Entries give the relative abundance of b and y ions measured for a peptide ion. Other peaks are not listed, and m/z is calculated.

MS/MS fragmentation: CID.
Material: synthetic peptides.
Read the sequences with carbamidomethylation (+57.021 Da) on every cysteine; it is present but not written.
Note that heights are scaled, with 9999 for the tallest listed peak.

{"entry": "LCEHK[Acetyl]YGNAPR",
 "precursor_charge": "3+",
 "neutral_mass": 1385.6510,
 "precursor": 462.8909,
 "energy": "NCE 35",
 "mzs": [136.589, 175.119, 229.130, 257.640, 272.172, 274.122, 339.172, 343.209, 355.668, 403.165, 424.225, 437.200, 457.252, 492.754, 514.273, 522.732, 540.224, 557.275, 558.251, 637.291, 677.337, 710.329, 847.442, 873.392, 930.414],
 "intensities": [100, 200, 200, 100, 1300, 2099, 600, 1600, 1999, 200, 3701, 2199, 9999, 1600, 6201, 1000, 1400, 7797, 1500, 7201, 2199, 700, 300, 100, 100],
 "assignment": ["y2²⁺", "y1", "y4²⁺", "y5²⁺", "y2", "b2", "y6²⁺", "y3", "b5²⁺", "b3", "y7²⁺", "b6²⁺", "y4", "y8²⁺", "y5", "b8²⁺", "b4", "y9²⁺", "b9²⁺", "y10²⁺", "y6", "b5", "y7", "b6", "b7"]}

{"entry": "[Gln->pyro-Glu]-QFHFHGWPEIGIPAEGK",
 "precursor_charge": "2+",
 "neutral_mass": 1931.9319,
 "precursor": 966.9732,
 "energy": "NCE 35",
 "mzs": [333.177, 396.167, 404.214, 501.267, 510.727, 543.235, 575.249, 614.351, 660.301, 671.372, 680.294, 695.859, 716.844, 737.315, 769.394, 784.456, 837.923, 865.410, 893.920, 913.499, 923.395, 1010.552, 1020.448, 1149.490, 1196.631, 1253.652, 1262.574, 1319.596, 1390.711, 1432.680, 1529.732, 1537.780, 1600.770, 1729.812],
 "intensities": [300, 1500, 300, 8100, 200, 1500, 200, 300, 700, 1800, 2300, 100, 200, 2400, 200, 1300, 600, 400, 100, 300, 7299, 7699, 100, 1500, 1300, 3701, 2300, 1500, 1999, 9999, 100, 400, 400, 700],
 "assignment": ["y3", "b3", "y4", "y5", "b8²⁺", "b4", "b9²⁺", "y6", "b11²⁺", "y7", "b5", "y13²⁺", "b12²⁺", "b6", "y14²⁺", "y8", "y15²⁺", "b15²⁺", "b16²⁺", "y9", "b7", "y10", "b8", "b9", "y11", "y12", "b10", "b11", "y13", "b12", "b13", "y14", "b14", "b15"]}

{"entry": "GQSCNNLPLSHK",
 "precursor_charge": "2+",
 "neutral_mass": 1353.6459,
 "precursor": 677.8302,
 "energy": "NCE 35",
 "mzs": [273.119, 284.172, 347.716, 371.204, 433.150, 461.759, 484.288, 541.774, 547.193, 581.341, 585.290, 604.777, 649.320, 661.236, 694.425, 774.320, 808.468, 871.373, 922.510, 984.457, 1071.489, 1082.541, 1169.573, 1208.548],
 "intensities": [100, 600, 200, 1300, 200, 300, 500, 1300, 900, 9999, 4399, 1300, 600, 5698, 1400, 1700, 1899, 200, 1500, 900, 600, 800, 1700, 1600],
 "assignment": ["b3", "y2", "y6²⁺", "y3", "b4", "y8²⁺", "y4", "y9²⁺", "b5", "y5", "y10²⁺", "b11²⁺", "y11²⁺", "b6", "y6", "b7", "y7", "b8", "y8", "b9", "b10", "y9", "y10", "b11"]}

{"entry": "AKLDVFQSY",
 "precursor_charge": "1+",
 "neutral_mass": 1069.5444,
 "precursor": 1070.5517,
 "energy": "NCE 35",
 "mzs": [397.172, 428.250, 527.319, 544.240, 643.309, 674.387, 758.336, 802.446, 871.420, 889.478, 999.515],
 "intensities": [500, 1300, 4599, 600, 600, 5497, 300, 8998, 3701, 9999, 400],
 "assignment": ["y3", "b4", "b5", "y4", "y5", "b6", "y6", "b7", "y7", "b8", "y8"]}

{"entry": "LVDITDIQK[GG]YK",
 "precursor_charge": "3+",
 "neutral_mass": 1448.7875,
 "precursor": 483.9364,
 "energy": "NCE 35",
 "mzs": [147.113, 213.160, 276.661, 310.176, 328.187, 340.690, 397.232, 441.271, 454.745, 505.269, 542.318, 552.314, 561.811, 570.817, 619.325, 657.345, 668.859, 680.373, 770.429, 793.457, 898.488, 908.484, 1009.531],
 "intensities": [100, 2500, 100, 1600, 600, 700, 2099, 400, 300, 3100, 200, 3100, 1200, 300, 9999, 2900, 4799, 2900, 500, 400, 100, 500, 600],
 "assignment": ["y1", "b2", "y3²⁺", "y2", "b3", "y4²⁺", "y5²⁺", "b4", "y6²⁺", "y7²⁺", "b5", "y3", "y8²⁺", "b9²⁺", "y9²⁺", "b6", "y10²⁺", "y4", "b7", "y5", "b8", "y6", "y7"]}

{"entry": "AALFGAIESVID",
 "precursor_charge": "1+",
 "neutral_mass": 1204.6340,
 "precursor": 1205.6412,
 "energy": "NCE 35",
 "mzs": [460.255, 531.293, 644.377, 773.419, 860.451, 950.483, 959.520, 1063.567, 1072.604],
 "intensities": [182, 545, 1273, 3274, 1637, 364, 8910, 545, 9999],
 "assignment": ["b5", "b6", "b7", "b8", "b9", "y9", "b10", "y10", "b11"]}

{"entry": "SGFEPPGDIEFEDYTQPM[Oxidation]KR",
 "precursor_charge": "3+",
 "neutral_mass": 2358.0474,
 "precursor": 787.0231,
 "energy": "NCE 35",
 "mzs": [292.129, 421.172, 615.277, 730.330, 872.896, 921.422, 969.949, 1034.470],
 "intensities": [300, 700, 200, 100, 200, 800, 9999, 900],
 "assignment": ["b3", "b4", "b6", "y11²⁺", "y14²⁺", "y15²⁺", "y16²⁺", "y17²⁺"]}

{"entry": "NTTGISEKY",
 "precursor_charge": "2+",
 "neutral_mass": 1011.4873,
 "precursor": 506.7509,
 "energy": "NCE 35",
 "mzs": [182.081, 216.098, 310.176, 317.146, 374.167, 399.206, 416.214, 439.219, 449.729, 487.251, 526.251, 574.283, 639.335, 696.356, 703.326, 797.404, 831.421],
 "intensities": [2285, 4570, 1714, 571, 571, 571, 571, 857, 857, 2285, 5429, 286, 1142, 6000, 857, 9999, 4284],
 "assignment": ["y1", "b2", "y2", "b3", "b4", "y7²⁺", "b8²⁺", "y3", "y8²⁺", "b5", "y4", "b6", "y5", "y6", "b7", "y7", "b8"]}

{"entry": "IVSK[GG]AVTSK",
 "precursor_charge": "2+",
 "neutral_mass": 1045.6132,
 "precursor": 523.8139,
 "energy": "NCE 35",
 "mzs": [213.160, 234.145, 271.668, 300.192, 335.193, 374.222, 417.738, 434.261, 450.761, 467.272, 505.298, 542.330, 613.367, 712.435, 747.436, 813.483, 834.468, 900.515, 933.536],
 "intensities": [1800, 600, 100, 400, 2199, 200, 5000, 900, 100, 2900, 3200, 500, 800, 1899, 1000, 800, 9999, 400, 500],
 "assignment": ["b2", "y2", "b4²⁺", "b3", "y3", "y6²⁺", "y7²⁺", "y4", "b8²⁺", "y8²⁺", "y5", "b4", "b5", "b6", "y6", "b7", "y7", "b8", "y8"]}

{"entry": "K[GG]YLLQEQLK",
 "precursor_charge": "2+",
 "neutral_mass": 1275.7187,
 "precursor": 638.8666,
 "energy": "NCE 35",
 "mzs": [260.197, 388.255, 406.208, 436.266, 445.243, 509.272, 517.298, 519.293, 565.814, 632.377, 645.357, 758.441, 760.435, 871.525, 889.478, 1017.536, 1034.588, 1130.620],
 "intensities": [1100, 1500, 3000, 100, 100, 300, 2700, 5600, 400, 1899, 1100, 7299, 1899, 9999, 1600, 1899, 1100, 2600],
 "assignment": ["y2", "y3", "b2", "y7²⁺", "b6²⁺", "b7²⁺", "y4", "b3", "b8²⁺", "b4", "y5", "y6", "b5", "y7", "b6", "b7", "y8", "b8"]}

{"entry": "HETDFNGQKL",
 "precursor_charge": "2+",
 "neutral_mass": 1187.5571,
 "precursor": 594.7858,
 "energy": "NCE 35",
 "mzs": [260.197, 267.109, 368.156, 388.255, 401.162, 445.277, 465.191, 483.183, 529.239, 559.320, 630.252, 706.388, 744.295, 801.316, 821.415, 922.463, 929.375, 1051.505, 1057.470],
 "intensities": [900, 1999, 400, 100, 400, 300, 300, 1999, 9999, 700, 900, 1500, 1200, 1000, 500, 4399, 4699, 1700, 200],
 "assignment": ["y2", "b2", "b3", "y3", "b7²⁺", "y4", "b8²⁺", "b4", "b9²⁺", "y5", "b5", "y6", "b6", "b7", "y7", "y8", "b8", "y9", "b9"]}

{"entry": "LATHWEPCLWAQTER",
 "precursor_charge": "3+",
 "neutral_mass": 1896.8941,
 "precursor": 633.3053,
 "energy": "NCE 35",
 "mzs": [267.138, 302.656, 304.162, 395.696, 405.209, 418.208, 423.235, 452.238, 498.224, 532.253, 533.268, 554.766, 580.779, 604.305, 609.314, 647.805, 683.324, 738.357, 747.353, 790.384, 797.877, 857.394, 862.398, 903.468, 995.440, 1063.499, 1108.524, 1294.604, 1365.641],
 "intensities": [100, 100, 400, 2500, 1500, 200, 300, 1600, 2600, 200, 4299, 9999, 3300, 6699, 300, 6601, 6298, 2500, 1700, 6201, 1200, 500, 500, 1100, 1200, 100, 2400, 300, 100],
 "assignment": ["y4²⁺", "y5²⁺", "y2", "y6²⁺", "y3", "b7²⁺", "b4", "y7²⁺", "b8²⁺", "y8²⁺", "y4", "b9²⁺", "y9²⁺", "y5", "b5", "b10²⁺", "b11²⁺", "b6", "b12²⁺", "y6", "b13²⁺", "y13²⁺", "b14²⁺", "y7", "b8", "y8", "b9", "b10", "b11"]}